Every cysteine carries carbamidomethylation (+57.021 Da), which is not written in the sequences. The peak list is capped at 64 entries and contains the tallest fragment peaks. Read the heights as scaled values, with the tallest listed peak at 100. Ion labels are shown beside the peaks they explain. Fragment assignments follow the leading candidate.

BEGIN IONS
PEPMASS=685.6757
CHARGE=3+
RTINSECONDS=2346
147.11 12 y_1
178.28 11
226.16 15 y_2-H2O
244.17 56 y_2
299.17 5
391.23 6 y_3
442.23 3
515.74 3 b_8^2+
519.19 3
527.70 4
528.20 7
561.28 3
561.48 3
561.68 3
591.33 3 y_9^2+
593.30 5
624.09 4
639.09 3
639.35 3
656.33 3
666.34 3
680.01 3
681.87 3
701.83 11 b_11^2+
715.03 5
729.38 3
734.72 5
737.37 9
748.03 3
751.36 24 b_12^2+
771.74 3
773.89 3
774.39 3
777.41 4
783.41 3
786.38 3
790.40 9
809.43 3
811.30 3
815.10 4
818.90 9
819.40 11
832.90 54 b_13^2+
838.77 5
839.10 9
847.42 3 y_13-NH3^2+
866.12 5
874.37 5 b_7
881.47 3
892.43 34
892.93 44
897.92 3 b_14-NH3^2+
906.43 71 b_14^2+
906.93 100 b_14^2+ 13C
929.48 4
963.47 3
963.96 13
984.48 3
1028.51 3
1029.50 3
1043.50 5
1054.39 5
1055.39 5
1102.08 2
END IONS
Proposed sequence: ASWEERDRMIQVYFPK, probable
Calculated mass: 2054.0044 Da; Backbone bonds with an ion: 7 of 15; Neutral mass: 2054.005 Da

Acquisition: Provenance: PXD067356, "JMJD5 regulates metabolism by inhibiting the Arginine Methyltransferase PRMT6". Species listed for the study: Homo sapiens and Mus musculus. Digest: trypsin. Fragmentation: HCD; instrument: Orbitrap Fusion Lumos.